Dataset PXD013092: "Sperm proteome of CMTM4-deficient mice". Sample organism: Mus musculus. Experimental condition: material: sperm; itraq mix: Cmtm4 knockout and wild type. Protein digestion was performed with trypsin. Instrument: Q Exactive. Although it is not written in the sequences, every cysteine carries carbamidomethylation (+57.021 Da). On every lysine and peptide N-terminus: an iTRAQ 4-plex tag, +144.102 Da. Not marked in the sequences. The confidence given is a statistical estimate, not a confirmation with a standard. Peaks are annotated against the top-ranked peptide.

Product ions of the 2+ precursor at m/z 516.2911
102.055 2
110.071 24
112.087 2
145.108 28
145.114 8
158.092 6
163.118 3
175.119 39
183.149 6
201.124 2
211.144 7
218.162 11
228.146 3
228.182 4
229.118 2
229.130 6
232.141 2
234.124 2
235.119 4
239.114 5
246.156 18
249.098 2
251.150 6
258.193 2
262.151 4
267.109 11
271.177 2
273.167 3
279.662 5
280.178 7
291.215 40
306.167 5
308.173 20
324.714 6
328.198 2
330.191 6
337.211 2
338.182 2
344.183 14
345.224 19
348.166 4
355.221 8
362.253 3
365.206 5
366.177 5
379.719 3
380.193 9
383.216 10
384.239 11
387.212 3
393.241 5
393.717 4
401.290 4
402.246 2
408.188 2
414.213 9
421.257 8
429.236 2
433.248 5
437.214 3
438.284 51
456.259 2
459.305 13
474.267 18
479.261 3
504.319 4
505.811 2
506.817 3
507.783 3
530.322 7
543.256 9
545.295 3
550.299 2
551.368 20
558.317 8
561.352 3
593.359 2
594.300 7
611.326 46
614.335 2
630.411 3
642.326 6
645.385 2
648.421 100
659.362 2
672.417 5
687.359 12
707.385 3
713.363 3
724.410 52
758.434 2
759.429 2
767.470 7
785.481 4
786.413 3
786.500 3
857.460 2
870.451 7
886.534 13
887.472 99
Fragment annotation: 175.119 is y1 +R; 246.156 is y2 +A; 345.224 is y3 +V; 474.267 is y4 +E; 611.326 is y5 +H; 306.167 is y5^2; 724.410 is y6 +L; 308.173 is b1 +Y; 421.257 is b2 +L; 558.317 is b3 +H; 687.359 is b4 +E; 344.183 is b4^2; 393.717 is b5^2 +V; 857.460 is b6 +A; 429.236 is b6^2; 158.092 is y1-17; 228.146 is y2-18; 229.130 is y2-17; 328.198 is y3-17; 456.259 is y4-18; 594.300 is y5-17; 707.385 is y6-17; 280.178 is a1; 530.322 is a3; 659.362 is a4; 507.783 is precursor-17^2; 348.166 is int. HEV-18; 366.177 is int. HEV; 380.193 is int. LHE; 437.214 is int. HEVA; 479.261 is int. LHEV; 102.055 is immonium E; 110.071 is immonium H; 112.087 is immonium R-17; 145.108 is cleaved tag
Putative peptide: YLHEVAR (fair, 75%); YIHEVAR (speculative, 25%)
These differ only by I and L, which have the same mass.
Measured neutral mass: 1030.568 Da